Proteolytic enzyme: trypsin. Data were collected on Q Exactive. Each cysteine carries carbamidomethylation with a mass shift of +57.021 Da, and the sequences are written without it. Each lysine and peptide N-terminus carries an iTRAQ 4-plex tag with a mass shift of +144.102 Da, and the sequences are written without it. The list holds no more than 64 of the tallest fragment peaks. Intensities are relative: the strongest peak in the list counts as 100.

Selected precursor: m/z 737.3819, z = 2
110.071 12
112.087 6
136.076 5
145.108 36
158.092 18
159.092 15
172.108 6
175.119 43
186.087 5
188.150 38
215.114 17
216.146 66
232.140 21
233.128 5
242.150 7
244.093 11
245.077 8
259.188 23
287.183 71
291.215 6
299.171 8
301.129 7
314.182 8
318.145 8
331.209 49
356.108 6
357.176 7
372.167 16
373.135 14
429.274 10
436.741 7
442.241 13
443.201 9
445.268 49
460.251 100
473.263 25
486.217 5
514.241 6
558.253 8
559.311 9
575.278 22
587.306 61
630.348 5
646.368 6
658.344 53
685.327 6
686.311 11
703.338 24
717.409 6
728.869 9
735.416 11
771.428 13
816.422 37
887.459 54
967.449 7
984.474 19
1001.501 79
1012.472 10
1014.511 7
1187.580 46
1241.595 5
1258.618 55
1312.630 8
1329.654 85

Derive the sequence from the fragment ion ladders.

Precursor record: m/z 737.3819 | charge 2+ | neutral mass 1472.749 Da.

y ladder as read from the C-terminus, with water plus a proton (19.018) as the base:
y1 175.119: +156.101 = R
y2 232.140: +57.021 = G
y3 331.209: +99.069 = V
y4 460.251: +129.042 = E
y5 575.278: +115.027 = D
y6 703.338: +128.060 = Q
y7 816.422: +113.084 = L/I
y8 887.459: +71.037 = A
y9 1001.501: +114.042 = N
y10 1187.580: +186.079 = W
y11 1258.618: +71.038 = A
The last y ion falls 215.14 short of MH+, which corresponds to A with the terminal +144.10

b series read N-terminus first; origin at a proton (1.007):
b1 216.146: +215.139 = A with the terminal +144.10
b2 287.183: +71.037 = A
b3 473.263: +186.080 = W
b4 587.306: +114.043 = N
b5 658.344: +71.038 = A
b6 771.428: +113.084 = L/I
b8 1014.511: +243.083 = possibly D + Q, or E + N, or G + W (order not shown)

The match is AAWNALQDEVGR (calculated mass 1472.749 Da). Caveat: nothing in these steps tells L from I.

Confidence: 99%
Annotated peaks:
* 175.119 = y1
* 232.140 = y2
* 331.209 = y3
* 460.251 = y4
* 575.278 = y5
* 703.338 = y6
* 816.422 = y7
* 887.459 = y8
* 1001.501 = y9
* 1187.580 = y10
* 1258.618 = y11
* 216.146 = b1
* 287.183 = b2
* 473.263 = b3
* 587.306 = b4
* 658.344 = b5
* 771.428 = b6
* 1014.511 = b8
* 158.092 = y1-NH3
* 215.114 = y2-NH3
* 314.182 = y3-NH3
* 442.241 = y4-H2O
* 558.253 = y5-NH3
* 685.327 = y6-H2O
* 686.311 = y6-NH3
* 984.474 = y9-NH3
* 1241.595 = y11-NH3
* 188.150 = a1
* 259.188 = a2
* 445.268 = a3
* 559.311 = a4
* 630.348 = a5
* 728.869 = p-NH3++
* 186.087 = int(NA)
* 242.150 = int(LQ)
* 244.093 = int(QD)
* 245.077 = int(DE)
* 299.171 = int(NAL)
* 301.129 = int(WN)
* 357.176 = int(LQD)
* 372.167 = int(AWN)
* 373.135 = int(QDE)
* 443.201 = int(AWNA)
* 486.217 = int(LQDE)
* 112.087 = imm(R-NH3)
* 159.092 = imm(W)
* 145.108 = cleaved tag